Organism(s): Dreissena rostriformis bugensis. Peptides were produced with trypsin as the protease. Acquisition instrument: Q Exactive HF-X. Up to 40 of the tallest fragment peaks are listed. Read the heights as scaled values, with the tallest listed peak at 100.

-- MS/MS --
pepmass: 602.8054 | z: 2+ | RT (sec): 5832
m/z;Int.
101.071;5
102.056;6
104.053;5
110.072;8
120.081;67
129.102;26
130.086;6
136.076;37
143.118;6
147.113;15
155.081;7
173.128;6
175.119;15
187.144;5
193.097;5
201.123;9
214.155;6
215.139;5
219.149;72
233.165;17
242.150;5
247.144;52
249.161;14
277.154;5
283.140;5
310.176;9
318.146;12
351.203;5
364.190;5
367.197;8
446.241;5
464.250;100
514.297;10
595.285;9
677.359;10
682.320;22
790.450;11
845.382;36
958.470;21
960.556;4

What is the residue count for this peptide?
10 residues long.

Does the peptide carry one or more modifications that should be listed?
No reportable modification.

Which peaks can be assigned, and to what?
y1+ = 147.11 | y2+ = 310.18 | y3+ = 367.20 | y4+ = 464.25 | y5+ = 595.29 | y6+ = 682.32 | y7+ = 845.38 | y8+ = 958.47 | b2+ = 247.14 | y1-H2O+ = 129.10 | y1-NH3+ = 130.09 | y4-H2O+ = 446.24 | a2+ = 219.15 | int(PG) = 155.08 | int(IY-CO) = 249.16 | int(IY) = 277.15 | int(PGY) = 318.15 | immonium M = 104.05 | immonium F = 120.08 | immonium Y = 136.08

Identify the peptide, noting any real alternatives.
VFIYSMPGYK - very strong

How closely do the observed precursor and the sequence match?
The m/z should be 602.8072 in theory, so the error is -3.0 ppm.

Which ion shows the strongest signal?
m/z 464.250 is due to y4+, that is, the last 4 residues (PGYK), charge 1+.

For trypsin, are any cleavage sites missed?
Count: 0.